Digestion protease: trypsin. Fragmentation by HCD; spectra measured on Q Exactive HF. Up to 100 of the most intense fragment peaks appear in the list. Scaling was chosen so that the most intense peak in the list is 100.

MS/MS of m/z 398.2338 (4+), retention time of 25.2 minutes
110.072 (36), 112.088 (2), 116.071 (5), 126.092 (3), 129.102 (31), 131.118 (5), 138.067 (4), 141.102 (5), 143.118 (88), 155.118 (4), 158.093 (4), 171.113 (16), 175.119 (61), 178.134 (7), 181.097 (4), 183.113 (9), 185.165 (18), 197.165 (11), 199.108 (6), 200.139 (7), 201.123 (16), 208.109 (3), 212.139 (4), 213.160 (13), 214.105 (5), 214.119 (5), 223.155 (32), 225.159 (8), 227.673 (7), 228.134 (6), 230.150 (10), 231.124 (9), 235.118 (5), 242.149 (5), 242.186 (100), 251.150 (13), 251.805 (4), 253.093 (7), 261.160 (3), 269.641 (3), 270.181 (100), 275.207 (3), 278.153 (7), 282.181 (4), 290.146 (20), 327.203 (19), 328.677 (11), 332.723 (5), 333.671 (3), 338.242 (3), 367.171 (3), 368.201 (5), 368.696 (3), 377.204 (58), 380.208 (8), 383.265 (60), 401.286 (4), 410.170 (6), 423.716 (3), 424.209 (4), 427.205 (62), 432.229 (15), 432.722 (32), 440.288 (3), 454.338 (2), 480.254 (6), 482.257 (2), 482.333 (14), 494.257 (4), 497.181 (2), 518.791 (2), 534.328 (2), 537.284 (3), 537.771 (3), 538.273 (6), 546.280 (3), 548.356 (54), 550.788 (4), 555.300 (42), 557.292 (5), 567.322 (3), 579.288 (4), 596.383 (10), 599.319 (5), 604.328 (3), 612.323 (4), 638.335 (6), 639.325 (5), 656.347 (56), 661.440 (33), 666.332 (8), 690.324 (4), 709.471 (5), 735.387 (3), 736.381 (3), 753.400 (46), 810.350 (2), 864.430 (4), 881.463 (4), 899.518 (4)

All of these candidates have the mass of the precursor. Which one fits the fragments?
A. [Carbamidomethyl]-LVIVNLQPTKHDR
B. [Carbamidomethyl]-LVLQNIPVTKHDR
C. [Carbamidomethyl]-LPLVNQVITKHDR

Answer: A
Totals of matched b and y ions: 18 for A, 12 for B and 9 for C.

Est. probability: 90%
Ions assigned:
m/z 110.072: immonium H
m/z 112.088: immonium R-NH3
m/z 143.118: a(1)
m/z 158.093: y(1)-NH3
m/z 171.113: b(1)
m/z 175.119: y(1)
m/z 181.097: int(PT-H2O)
m/z 185.165: int(VI-CO)
m/z 199.108: int(PT)
m/z 200.139: int(NL-CO)
m/z 212.139: int(TK-H2O)
m/z 213.160: int(VI)
m/z 214.105: y(3) 2+
m/z 214.119: int(VN)
m/z 228.134: int(NL)
m/z 230.150: int(TK)
m/z 242.149: int(LQ)
m/z 242.186: a(2)
m/z 251.805: y(6) 3+
m/z 253.093: int(HD)
m/z 269.641: y(4)-NH3 2+
m/z 270.181: b(2)
m/z 278.153: y(4) 2+
m/z 290.146: y(2)
m/z 327.203: int(IVN)
m/z 328.677: y(5) 2+
m/z 368.201: y(6)-H2O 2+
m/z 377.204: y(6) 2+
m/z 383.265: b(3)
m/z 427.205: y(3)
m/z 432.229: y(7)-H2O 2+
m/z 432.722: y(7)-NH3 2+
m/z 440.288: int(IVNL)
m/z 454.338: a(4)
m/z 482.333: b(4)
m/z 537.284: y(4)-H2O
m/z 538.273: y(4)-NH3
m/z 546.280: y(9)-NH3 2+
m/z 555.300: y(4)
m/z 579.288: int(PTKHD)
m/z 596.383: b(5)
m/z 604.328: y(10) 2+
m/z 638.335: y(5)-H2O
m/z 639.325: y(5)-NH3
m/z 656.347: y(5)
m/z 735.387: y(6)-H2O
m/z 736.381: y(6)-NH3
m/z 753.400: y(6)
m/z 864.430: y(7)-NH3
m/z 881.463: y(7)